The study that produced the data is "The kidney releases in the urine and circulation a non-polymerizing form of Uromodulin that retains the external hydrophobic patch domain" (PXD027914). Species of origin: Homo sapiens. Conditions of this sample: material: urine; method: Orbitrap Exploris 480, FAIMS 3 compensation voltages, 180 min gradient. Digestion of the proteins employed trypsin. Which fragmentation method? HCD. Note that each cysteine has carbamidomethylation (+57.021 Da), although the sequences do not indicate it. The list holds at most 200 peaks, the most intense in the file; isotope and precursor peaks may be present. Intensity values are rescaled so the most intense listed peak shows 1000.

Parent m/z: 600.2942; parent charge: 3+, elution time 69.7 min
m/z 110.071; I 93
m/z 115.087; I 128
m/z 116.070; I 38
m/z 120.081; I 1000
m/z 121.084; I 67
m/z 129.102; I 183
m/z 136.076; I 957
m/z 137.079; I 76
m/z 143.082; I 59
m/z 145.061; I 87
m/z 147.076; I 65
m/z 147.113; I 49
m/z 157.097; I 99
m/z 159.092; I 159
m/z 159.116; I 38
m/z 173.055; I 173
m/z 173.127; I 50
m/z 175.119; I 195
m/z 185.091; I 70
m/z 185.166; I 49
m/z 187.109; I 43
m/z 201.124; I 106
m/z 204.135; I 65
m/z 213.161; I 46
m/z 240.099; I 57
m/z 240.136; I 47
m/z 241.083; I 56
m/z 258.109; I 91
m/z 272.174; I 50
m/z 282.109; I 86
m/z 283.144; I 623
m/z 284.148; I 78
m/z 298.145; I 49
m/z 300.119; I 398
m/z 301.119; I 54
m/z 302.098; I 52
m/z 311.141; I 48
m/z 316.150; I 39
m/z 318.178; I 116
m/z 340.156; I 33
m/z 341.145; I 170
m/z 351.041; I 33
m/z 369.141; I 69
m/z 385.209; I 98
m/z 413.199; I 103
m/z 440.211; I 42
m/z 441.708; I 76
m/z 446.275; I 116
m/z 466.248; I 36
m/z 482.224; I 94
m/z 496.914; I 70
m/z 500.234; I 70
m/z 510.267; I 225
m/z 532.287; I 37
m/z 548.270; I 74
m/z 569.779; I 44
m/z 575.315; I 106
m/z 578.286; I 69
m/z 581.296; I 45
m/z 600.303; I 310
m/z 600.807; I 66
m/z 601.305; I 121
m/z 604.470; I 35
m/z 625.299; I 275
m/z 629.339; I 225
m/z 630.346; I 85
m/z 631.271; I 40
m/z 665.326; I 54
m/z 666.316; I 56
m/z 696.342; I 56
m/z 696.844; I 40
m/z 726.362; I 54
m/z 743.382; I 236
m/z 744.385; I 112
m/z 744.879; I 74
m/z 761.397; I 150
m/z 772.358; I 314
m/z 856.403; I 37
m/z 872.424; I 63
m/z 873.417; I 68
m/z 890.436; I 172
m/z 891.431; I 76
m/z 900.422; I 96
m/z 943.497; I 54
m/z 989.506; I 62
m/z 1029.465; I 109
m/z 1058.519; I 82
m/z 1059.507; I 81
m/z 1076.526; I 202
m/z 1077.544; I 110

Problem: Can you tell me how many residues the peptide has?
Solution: Its length is 15 residues.

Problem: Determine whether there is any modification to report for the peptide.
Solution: No, there is none to report.

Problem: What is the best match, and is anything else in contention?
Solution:
1. FYPSDISVEWEKNGK [0.99]

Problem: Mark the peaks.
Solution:
| m/z | ion |
|---|---|
| 147.113 | y1+ |
| 204.135 | y2+ |
| 318.178 | y3+ |
| 446.275 | y4+ |
| 575.315 | y5+ |
| 761.397 | y6+ |
| 890.436 | y7+ |
| 989.506 | y8+ |
| 696.342 | y12++ |
| 496.914 | y13+++ |
| 311.141 | b2+ |
| 129.102 | y1-H2O+ |
| 187.109 | y2-NH3+ |
| 743.382 | y6-H2O+ |
| 872.424 | y7-H2O+ |
| 873.417 | y7-NH3+ |
| 1058.519 | y9-H2O+ |
| 1059.507 | y9-NH3+ |
| 283.144 | a2+ |
| 157.097 | internal PS-CO |
| 173.127 | internal IS-CO |
| 185.091 | internal PS |
| 201.124 | internal IS |
| 282.109 | internal PSD-H2O |
| 300.119 | internal PSD |
| 316.150 | internal SDI |
| 500.234 | internal PSDIS |
| 120.081 | Imm-F |
| 136.076 | Imm-Y |
| 159.092 | Imm-W |
| 121.084 | Imm-F isotope |
| 137.079 | Imm-Y isotope |
| 284.148 | a2+ isotope |
| 301.119 | internal PSD isotope |
| 696.844 | y12++ isotope |
| 744.385 | y6-H2O+ isotope |